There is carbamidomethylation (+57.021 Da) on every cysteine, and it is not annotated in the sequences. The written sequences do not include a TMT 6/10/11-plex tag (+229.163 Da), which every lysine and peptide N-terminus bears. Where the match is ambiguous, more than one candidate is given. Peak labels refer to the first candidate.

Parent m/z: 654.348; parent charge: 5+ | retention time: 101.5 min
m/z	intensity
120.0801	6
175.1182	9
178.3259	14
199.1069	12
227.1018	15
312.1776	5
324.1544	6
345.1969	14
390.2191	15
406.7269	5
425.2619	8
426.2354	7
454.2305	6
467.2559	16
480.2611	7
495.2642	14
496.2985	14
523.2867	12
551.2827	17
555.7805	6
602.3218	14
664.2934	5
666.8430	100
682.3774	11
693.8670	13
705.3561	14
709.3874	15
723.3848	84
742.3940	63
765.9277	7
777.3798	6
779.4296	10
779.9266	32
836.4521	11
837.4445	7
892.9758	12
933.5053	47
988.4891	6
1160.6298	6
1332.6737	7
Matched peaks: 120.0801 (immonium F) | 175.1182 (y1) | 199.1069 (internal-PE-CO) | 227.1018 (internal-PE) | 312.1776 (y2) | 324.1544 (internal-PEP) | 345.1969 (b1) | 390.2191 (y6 2+) | 406.7269 (b5 2+) | 425.2619 (y3) | 454.2305 (internal-PEGGL) | 467.2559 (y8 2+) | 480.2611 (b6 2+) | 495.2642 (y14 3+) | 496.2985 (y4) | 551.2827 (internal-PPEGGL) | 602.3218 (b8 2+) | 666.8430 (b9 2+) | 682.3774 (y5) | 693.8670 (y13 2+) | 723.3848 (b10 2+) | 742.3940 (y14 2+) | 779.4296 (y6) | 779.9266 (b11 2+) | 836.4521 (y7) | 892.9758 (b13 2+) | 933.5053 (y8) | 1160.6298 (y11) | 1332.6737 (b9)
Assignment: DPVRDFPFELIPEPPEGGLPGPWALHR (very strong, 99%)
Modified residues: only the fixed ones
Molecular formula: C151[13C]4H228N37[15N]O40
Monoisotopic mass: 3266.7080 Da
Share of listed intensity explained: 85%
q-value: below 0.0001
Organism: Homo sapiens
Order not shown by the fragments: P2-D5, P7-F8, P12-E13, P15-E16, G17-L19

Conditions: This sample is of Homo sapiens origin. Sample details: material: cultured cells. The digest was prepared with trypsin. Mass spectrometer: Orbitrap Fusion Lumos. Fragmentation method: HCD.